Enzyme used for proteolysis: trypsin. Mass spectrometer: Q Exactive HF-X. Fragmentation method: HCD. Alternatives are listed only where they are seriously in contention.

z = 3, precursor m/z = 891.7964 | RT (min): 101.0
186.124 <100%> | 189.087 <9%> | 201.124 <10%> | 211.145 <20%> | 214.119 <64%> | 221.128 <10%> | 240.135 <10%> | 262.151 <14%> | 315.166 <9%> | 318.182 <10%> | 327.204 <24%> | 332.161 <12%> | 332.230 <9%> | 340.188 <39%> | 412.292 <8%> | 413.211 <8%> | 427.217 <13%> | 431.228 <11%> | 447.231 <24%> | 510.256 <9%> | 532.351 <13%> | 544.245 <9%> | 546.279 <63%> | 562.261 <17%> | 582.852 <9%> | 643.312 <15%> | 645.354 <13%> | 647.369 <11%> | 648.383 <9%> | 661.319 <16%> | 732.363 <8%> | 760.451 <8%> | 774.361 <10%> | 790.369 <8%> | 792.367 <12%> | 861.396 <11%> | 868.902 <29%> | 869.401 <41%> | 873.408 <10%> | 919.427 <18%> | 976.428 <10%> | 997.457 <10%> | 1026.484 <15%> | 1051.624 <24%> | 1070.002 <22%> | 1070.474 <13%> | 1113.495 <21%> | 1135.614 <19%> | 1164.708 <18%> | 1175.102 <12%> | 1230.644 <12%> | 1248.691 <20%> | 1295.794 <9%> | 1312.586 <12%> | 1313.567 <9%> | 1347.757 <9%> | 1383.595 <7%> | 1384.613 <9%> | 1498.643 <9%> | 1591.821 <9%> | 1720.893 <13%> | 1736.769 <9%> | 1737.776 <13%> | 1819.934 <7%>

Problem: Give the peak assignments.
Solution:
- 186.124: a2
- 214.119: b2
- 327.204: b3
- 1248.691: y11
- 1135.614: y10
- 1720.893: y15
- 532.351: y5
- 1230.644: y23^2
- 647.369: y6
- 1591.821: y14
- 332.230: y3
- 1347.757: y12
- 760.451: y7
- 1819.934: y16

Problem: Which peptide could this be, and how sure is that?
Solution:
#1 NVLGAVNADVEDEVLNNFIDSLKGK, probability 99%

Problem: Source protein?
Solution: Large ribosomal subunit protein P2 (MAL3P3.19, O00806), residues 27 to 51.

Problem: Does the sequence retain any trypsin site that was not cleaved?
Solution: Uncut after K23; total 1.

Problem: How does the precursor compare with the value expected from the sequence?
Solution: m/z (calc) = 891.7959; error = +0.6 ppm.